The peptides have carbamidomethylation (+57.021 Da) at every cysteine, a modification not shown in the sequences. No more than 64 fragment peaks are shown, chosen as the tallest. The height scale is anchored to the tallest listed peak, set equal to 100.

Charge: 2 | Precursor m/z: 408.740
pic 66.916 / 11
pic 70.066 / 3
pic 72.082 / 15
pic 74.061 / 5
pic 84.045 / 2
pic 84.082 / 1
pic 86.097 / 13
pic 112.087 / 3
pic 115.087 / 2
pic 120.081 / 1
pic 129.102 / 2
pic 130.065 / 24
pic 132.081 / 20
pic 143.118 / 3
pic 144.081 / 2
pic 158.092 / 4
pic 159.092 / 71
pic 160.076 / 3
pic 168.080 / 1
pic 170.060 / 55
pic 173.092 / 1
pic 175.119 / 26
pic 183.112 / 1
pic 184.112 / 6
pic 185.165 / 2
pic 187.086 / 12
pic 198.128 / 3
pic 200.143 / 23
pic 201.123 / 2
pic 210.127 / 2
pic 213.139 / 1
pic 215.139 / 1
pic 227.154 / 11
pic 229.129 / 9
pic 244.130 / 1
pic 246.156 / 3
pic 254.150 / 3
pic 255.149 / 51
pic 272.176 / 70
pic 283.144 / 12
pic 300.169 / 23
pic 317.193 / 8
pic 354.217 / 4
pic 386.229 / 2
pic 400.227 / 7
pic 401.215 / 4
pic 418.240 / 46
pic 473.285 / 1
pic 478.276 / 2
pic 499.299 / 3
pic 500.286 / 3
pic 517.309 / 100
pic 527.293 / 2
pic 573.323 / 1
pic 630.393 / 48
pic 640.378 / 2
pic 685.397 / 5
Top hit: WLVTAAR
Match confidence: 99%
PTMs: none; Elemental formula: C38H61N11O9; Intensity explained: 62%; From protein: Small ribosomal subunit protein uS7 (rpsG, B8H415); Location: 104-110
Labelled peaks:
ion	m/z
immonium V	72.082
immonium T	74.061
immonium L/I	86.097
immonium R-17	112.087
y1-17	158.092
immonium W	159.092
internal TA	173.092
y1	175.119
internal VT-18	183.112
internal VT	201.123
y2-17	229.129
internal TAA	244.130
y2	246.156
a2	272.176
b2	300.169
y3	317.193
p-17(2+)	400.227
y4-17	401.215
y4	418.240
y5-18	499.299
b4	500.286
y5	517.309
y6	630.393

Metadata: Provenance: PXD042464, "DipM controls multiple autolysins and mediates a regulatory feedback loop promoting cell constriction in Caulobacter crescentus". Species sampled: Caulobacter vibrioides. Formaldehyde-crosslinked cells grown in M2G with xylose were lysed (French press, Triton X-100), anti-FLAG magnetic bead pull-down, on-bead trypsin digestion, C18 cleanup, LC-MS/MS on Q Exactive Plus. Sample conditions: strain: NA1000 derivative; material: cells; extract: anti-FLAG co-immunoprecipitation after formaldehyde crosslinking. Digestion protease: trypsin. Recorded with HCD fragmentation (instrument: Q Exactive Plus).